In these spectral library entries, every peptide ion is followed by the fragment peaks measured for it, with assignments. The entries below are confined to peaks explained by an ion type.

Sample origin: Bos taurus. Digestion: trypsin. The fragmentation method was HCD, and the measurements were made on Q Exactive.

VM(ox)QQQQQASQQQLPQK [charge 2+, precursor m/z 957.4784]
#1 226.119;157 [internal-PQ]
#2 247.112;102 [b2]
#3 257.126;53 [internal-QQ]
#4 372.224;1000 [y3]
#5 375.171;83 [b3]
#6 385.185;38 [internal-QQQ]
#7 485.310;141 [y4]
#8 503.227;77 [b4]
#9 613.364;48 [y5]
#10 614.266;44 [b5-17]
#11 631.286;59 [b5]
#12 741.427;51 [y6]
#13 825.423;43 [y14-18^2+]
#14 825.932;58 [y14-18^2+ isotope]
#15 1027.551;180 [y9]
#16 1138.582;46 [y10-17]
#17 1155.606;122 [y10]
#18 1283.664;127 [y11]
#19 1394.728;53 [y12-17]
#20 1411.743;71 [y12]
#21 1525.737;44 [b13-17]
#22 1542.717;63 [b13]
Conf.: high

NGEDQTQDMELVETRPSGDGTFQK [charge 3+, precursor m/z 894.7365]
#1 147.113;352 [y1]
#2 172.072;414 [b2]
#3 284.088;266 [b3-17]
#4 301.116;607 [b3]
#5 302.100;121 [internal-GED]
#6 345.143;126 [internal-DQT]
#7 398.127;146 [b4-18]
#8 399.119;125 [b4-17]
#9 416.138;319 [b4]
#10 527.169;164 [b5-17]
#11 580.309;302 [y5]
#12 597.297;253 [y11^2+]
#13 661.820;479 [y12^2+]
#14 767.898;190 [y14^2+]
#15 768.400;231 [y14^2+ isotope]
#16 832.412;174 [y15^2+]
#17 832.916;200 [y15^2+ isotope]
#18 889.072;298 [precursor-17^3+]
#19 897.938;337 [y16^2+]
#20 936.445;156 [y9]
#21 955.451;769 [y17^2+]
#22 1010.964;294 [y18-17^2+]
#23 1019.482;455 [y18^2+]
#24 1070.004;556 [y19^2+]
#25 1070.509;1000 [y19^2+ isotope]
#26 1125.517;188 [y20-17^2+]
#27 1134.043;192 [y20^2+]
#28 1191.551;691 [y21^2+]
Conf.: high

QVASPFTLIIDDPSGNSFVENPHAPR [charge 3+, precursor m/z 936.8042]
#1 200.139;790 [a2]
#2 228.134;484 [b2]
#3 272.172;768 [y2]
#4 282.144;215 [b3-17]
#5 299.171;290 [b3]
#6 328.165;213 [internal-PFT-18]
#7 343.207;403 [y3]
#8 346.176;247 [internal-PFT]
#9 368.191;239 [b4-18]
#10 369.178;209 [b4-17]
#11 386.203;199 [b4]
#12 572.343;272 [internal-PFTLI]
#13 577.320;742 [y5]
#14 691.365;370 [y6]
#15 754.865;1000 [y14^2+]
#16 812.380;248 [y15^2+]
#17 820.407;492 [y7]
#18 826.449;180 [b8-18]
#19 869.892;221 [y16^2+]
#20 919.478;380 [y8]
#21 926.434;444 [y17^2+]
#22 930.803;270 [precursor-18^3+]
#23 939.526;274 [b9-18]
#24 982.980;321 [y18^2+]
#25 1039.516;266 [y19^2+]
#26 1066.540;237 [y9]
#27 1090.043;203 [y20^2+]
#28 1135.558;165 [y10-18]
#29 1153.579;609 [y10]
#30 1212.111;513 [y22^2+]
#31 1282.665;305 [b12-18]
#32 1291.143;200 [y24^2+]
#33 1291.640;407 [y24^2+ isotope]
#34 1508.728;738 [y14]
#35 1623.744;190 [y15]
#36 1738.777;265 [y16]
#37 1851.855;246 [y17]
Conf.: high

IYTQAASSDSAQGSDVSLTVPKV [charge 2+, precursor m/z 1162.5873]
#1 226.155;301 [internal-PK]
#2 230.114;53 [internal-TQ]
#3 246.182;88 [y2]
#4 249.160;74 [a2]
#5 271.141;33 [internal-QAA]
#6 277.156;97 [b2]
#7 301.151;72 [internal-TQA]
#8 325.223;27 [y3-18]
#9 343.234;1000 [y3]
#10 372.189;50 [internal-TQAA]
#11 378.204;46 [b3]
#12 393.177;46 [internal-YTQ]
#13 442.304;213 [y4]
#14 464.215;93 [internal-YTQA]
#15 488.251;50 [b4-18]
#16 506.263;29 [b4]
#17 543.349;157 [y5]
#18 549.306;33 [a5]
#19 559.288;58 [b5-18]
#20 577.297;123 [b5]
#21 630.327;57 [b6-18]
#22 648.338;85 [b6]
#23 656.436;70 [y6]
#24 717.358;34 [b7-18]
#25 735.374;38 [b7]
#26 743.469;187 [y7]
#27 842.538;63 [y8]
#28 919.417;38 [b9-18]
#29 937.428;43 [b9]
#30 957.569;46 [y9]
#31 1044.600;52 [y10]
#32 1077.489;40 [b11-18]
#33 1101.623;198 [y11]
#34 1154.069;66 [precursor-17^2+]
#35 1205.543;37 [b12-18]
#36 1212.659;63 [y12-17]
#37 1223.552;51 [b12]
#38 1229.685;89 [y12]
#39 1387.746;143 [y14]
#40 1502.762;111 [y15]
#41 1589.806;199 [y16]
#42 1658.811;30 [y17-18]
#43 1676.833;318 [y17]
#44 1747.880;184 [y18]
#45 1818.928;96 [y19]
#46 1963.923;36 [b20-18]
Conf.: high

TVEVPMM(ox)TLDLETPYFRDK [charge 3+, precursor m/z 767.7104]
#1 147.113;57 [y1]
#2 173.128;1000 [a2]
#3 183.112;62 [b2-18]
#4 201.123;587 [b2]
#5 328.184;28 [internal-VEV]
#6 330.166;465 [b3]
#7 376.137;66 [internal-PMM(ox)]
#8 401.237;42 [a4]
#9 413.216;27 [y6^2+]
#10 429.237;69 [b4]
#11 477.185;41 [internal-PMM(ox)T]
#12 565.306;35 [y4]
#13 705.297;104 [internal-PMM(ox)TLD]
#14 822.897;65 [y13^2+]
#15 825.426;211 [y6]
#16 888.417;52 [y14^2+]
#17 904.947;268 [y15-64^2+]
#18 926.474;135 [y7]
#19 927.942;69 [y15-18^2+]
#20 936.949;631 [y15^2+]
#21 954.479;45 [y16-64^2+]
#22 986.482;119 [y16^2+]
#23 1019.005;27 [y17-64^2+]
#24 1019.503;49 [y17-64^2+ isotope]
#25 1041.997;35 [y17-18^2+]
#26 1042.503;75 [y17-18^2+ isotope]
#27 1051.002;142 [y17^2+]
#28 1055.514;80 [y8]
#29 1168.601;140 [y9]
#30 1283.629;130 [y10]
#31 1497.754;47 [y12]
Conf.: fairly high
Also possible: TVEVPM(ox)MTLDLETPYFRDK (very low)